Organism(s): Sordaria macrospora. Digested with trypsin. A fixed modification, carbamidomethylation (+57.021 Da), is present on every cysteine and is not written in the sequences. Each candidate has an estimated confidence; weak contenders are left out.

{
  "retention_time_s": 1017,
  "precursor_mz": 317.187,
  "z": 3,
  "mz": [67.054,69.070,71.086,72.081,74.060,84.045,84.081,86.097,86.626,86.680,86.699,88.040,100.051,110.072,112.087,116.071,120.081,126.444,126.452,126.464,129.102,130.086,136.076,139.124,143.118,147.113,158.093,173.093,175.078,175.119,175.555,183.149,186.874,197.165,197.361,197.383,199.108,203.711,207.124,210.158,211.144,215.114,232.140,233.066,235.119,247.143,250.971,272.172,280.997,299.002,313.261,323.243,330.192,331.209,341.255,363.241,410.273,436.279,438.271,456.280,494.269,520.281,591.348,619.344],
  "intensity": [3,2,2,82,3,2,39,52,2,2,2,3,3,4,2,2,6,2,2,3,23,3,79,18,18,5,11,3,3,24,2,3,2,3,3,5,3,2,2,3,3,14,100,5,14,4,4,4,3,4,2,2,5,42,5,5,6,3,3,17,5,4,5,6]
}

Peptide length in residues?
The peptide is 8 residues long.

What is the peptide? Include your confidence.
KVLDYVGR - 0.99

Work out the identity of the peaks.
imm(V) 72.081, imm(K-NH3) 84.081, imm(L/I) 86.097, imm(D) 88.040, imm(R-NH3) 112.087, imm(Y) 136.076, y1-NH3 158.093, y1 175.119, b2-H2O 210.158, b2-NH3 211.144, y2-NH3 215.114, y2 232.140, a3 313.261, b3-H2O 323.243, y3 331.209, b3 341.255, b4-H2O 438.271, b4 456.280, y4 494.269, a5 591.348, b5 619.344

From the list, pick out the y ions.
y1, y2, y3 and y4.

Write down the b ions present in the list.
b3, b4 and b5.

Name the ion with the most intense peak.
The peak at m/z 232.140 comes from y2, that is, the last 2 residues (GR), charge 1+.